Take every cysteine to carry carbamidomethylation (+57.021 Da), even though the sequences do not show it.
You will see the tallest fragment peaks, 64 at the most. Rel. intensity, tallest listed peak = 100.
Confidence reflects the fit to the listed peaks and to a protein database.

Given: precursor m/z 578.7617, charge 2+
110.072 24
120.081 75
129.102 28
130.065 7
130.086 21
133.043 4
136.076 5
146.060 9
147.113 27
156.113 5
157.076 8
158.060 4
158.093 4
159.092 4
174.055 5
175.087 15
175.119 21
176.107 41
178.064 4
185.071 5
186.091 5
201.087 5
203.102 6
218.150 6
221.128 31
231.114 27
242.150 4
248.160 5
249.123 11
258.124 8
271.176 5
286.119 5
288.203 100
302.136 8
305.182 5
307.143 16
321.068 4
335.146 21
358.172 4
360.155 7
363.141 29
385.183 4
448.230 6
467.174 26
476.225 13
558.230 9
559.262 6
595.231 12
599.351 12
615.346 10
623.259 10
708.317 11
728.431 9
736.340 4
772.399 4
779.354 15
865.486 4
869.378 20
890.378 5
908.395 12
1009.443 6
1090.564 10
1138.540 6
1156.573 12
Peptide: FTEAIQCCK
Confidence: near certain, 99%
Modified residues: only the fixed ones | Precursor error: +3.1 ppm | Source protein: G-protein-signaling modulator 2 (LOC118268803, A0A2H1WJV0) | Location: 117-125
Assignments: y1 = 147.113, y2 = 307.143, y3 = 467.174, y4 = 595.231, y5 = 708.317, y6 = 779.354, y7 = 908.395, y8 = 1009.443, b2 = 249.123, y1-H2O = 129.102, y1-NH3 = 130.086, y7-H2O = 890.378, b2-H2O = 231.114, b3-H2O = 360.155, a2 = 221.128, int(TEA) = 302.136, imm. F = 120.081, imm. C(cam) = 133.043

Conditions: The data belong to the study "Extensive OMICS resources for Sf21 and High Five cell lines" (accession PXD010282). The study covers Spodoptera frugiperda and Trichoplusia ni. Experimental condition: strain: Sf21; material: cells; extract: tryptic peptides, high pH reversed-phase prefractionated; method: MaxQuant Andromeda peak list, HCD FTMS. The proteins underwent trypsin digestion. Note that fragments of known charge are reported as if singly charged.